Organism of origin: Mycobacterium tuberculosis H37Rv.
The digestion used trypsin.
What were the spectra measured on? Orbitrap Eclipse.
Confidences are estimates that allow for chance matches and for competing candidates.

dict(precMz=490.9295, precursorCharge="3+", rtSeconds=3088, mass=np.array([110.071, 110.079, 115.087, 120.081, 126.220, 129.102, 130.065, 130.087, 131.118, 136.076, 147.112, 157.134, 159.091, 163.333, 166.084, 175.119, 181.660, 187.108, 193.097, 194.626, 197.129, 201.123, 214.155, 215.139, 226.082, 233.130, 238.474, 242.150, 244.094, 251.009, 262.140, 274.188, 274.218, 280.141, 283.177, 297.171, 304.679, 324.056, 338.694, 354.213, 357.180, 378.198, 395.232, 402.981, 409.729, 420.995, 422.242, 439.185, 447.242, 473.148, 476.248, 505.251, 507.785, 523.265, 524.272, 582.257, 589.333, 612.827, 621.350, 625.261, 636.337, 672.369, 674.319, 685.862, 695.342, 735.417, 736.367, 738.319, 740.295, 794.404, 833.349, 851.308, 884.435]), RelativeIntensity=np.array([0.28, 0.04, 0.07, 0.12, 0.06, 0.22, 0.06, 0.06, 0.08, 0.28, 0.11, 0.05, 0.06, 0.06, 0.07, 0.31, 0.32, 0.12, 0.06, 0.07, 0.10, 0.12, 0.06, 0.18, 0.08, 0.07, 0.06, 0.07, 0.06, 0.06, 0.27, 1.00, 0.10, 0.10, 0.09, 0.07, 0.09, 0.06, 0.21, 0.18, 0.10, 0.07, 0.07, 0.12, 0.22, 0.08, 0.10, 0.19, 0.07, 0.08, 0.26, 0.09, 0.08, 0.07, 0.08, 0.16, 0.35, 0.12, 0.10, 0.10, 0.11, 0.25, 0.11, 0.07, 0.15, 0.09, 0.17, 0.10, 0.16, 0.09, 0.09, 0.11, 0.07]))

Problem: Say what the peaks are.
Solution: y(1) = 175.12, y(2) = 274.19, y(4) = 476.25, y(5) = 589.33, y(6) = 736.37, b(3) = 280.14, b(5) = 523.27, b(7) = 735.42, y(6)-CH4SO = 672.37, b(5)-H2O = 505.25, a(2) = 115.09, immonium H = 110.07

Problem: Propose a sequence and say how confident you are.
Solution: AAHKDIVM(ox)LSDVR
Estimated confidence: 99%
Other contenders: -